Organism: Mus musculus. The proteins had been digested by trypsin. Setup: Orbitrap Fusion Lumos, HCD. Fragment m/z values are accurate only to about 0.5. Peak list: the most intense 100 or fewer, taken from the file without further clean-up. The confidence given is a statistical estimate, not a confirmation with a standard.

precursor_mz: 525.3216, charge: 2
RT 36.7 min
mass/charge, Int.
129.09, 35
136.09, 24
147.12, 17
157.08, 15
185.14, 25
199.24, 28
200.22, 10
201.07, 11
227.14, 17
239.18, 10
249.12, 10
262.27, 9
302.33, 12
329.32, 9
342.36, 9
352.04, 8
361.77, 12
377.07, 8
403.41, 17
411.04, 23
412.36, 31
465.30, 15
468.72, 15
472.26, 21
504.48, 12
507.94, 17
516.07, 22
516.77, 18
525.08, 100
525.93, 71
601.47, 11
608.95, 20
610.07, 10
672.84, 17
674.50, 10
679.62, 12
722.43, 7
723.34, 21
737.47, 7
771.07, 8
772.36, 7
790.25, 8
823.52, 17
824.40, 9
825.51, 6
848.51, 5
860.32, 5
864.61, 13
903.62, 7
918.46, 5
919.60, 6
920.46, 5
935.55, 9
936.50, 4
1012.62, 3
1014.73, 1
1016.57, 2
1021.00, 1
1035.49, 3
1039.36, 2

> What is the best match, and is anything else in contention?
LLTHLPLDK (prob. 99%)

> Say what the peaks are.
129.09 = y1-H2O, 412.36 = y7^2, 199.24 = a2, 516.07 = precursor-H2O^2, 472.26 = y4, 227.14 = b2, 823.52 = y7, 147.12 = y1, 465.30 = b4, 468.72 = y8^2, 361.77 = y6^2, 262.27 = y2, 824.40 = y7 iso1, 903.62 = b8, 722.43 = y6, 919.60 = y8-NH3, 918.46 = y8-H2O, 920.46 = y8-NH3 iso1

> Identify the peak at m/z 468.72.
That's y8^2 at m/z 468.72, in other words the last 8 residues (LTHLPLDK), charge 2+.

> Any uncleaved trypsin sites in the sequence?
It has none.

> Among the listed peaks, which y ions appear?
y1, y2, y4, y6, y7 and y8.